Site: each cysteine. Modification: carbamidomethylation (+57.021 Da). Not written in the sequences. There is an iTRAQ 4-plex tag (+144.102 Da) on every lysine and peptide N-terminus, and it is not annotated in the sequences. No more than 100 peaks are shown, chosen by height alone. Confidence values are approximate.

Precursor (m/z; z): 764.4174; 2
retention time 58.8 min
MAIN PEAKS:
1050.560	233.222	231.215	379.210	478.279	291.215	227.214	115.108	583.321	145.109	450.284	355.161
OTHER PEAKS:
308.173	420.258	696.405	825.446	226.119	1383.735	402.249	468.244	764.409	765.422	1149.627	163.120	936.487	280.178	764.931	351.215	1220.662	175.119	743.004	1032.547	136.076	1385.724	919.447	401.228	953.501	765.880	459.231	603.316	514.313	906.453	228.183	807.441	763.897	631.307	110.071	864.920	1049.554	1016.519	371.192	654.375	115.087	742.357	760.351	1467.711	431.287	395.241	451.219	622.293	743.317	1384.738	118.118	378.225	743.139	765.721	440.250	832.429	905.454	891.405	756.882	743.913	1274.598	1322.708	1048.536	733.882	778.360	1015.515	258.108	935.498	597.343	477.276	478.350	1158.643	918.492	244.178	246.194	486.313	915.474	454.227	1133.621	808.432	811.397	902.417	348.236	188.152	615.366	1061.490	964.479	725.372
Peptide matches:
* YAVPQELYEK (high, 99%)
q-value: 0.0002
Fragment annotation:
ion	m/z
tag reporter	115.11
imm. Y	136.08
whole tag	145.11
internal PQ	226.12
internal QE	258.11
a1	280.18
y1	291.22
b1	308.17
a2	351.22
internal PQE	355.16
internal QEL	371.19
b2	379.21
y2-H2O	402.25
y2	420.26
a3	450.28
internal VPQE	454.23
internal PQEL	468.24
b3	478.28
y3	583.32
internal PQELY	631.31
y4	696.41
internal PQELYE	760.35
y5-H2O	807.44
y5	825.45
b6	832.43
y6-H2O	935.50
y6-NH3	936.49
y6	953.50
y7-H2O	1032.55
y7	1050.56
y8	1149.63
y9	1220.66

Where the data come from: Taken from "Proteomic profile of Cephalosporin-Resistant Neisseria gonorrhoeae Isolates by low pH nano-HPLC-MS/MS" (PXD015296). The origin of the sample is Neisseria gonorrhoeae. Sample conditions: material: cells; medium: GC agar; time: 20 h growth; extract: whole-cell lysate, tryptic peptides; itraq channels: reference strain ATCC 49226 (114) and three cephalosporin-resistant clinical isolates (115, 116, 117). Digested with trypsin. The spectra were recorded on Q Exactive.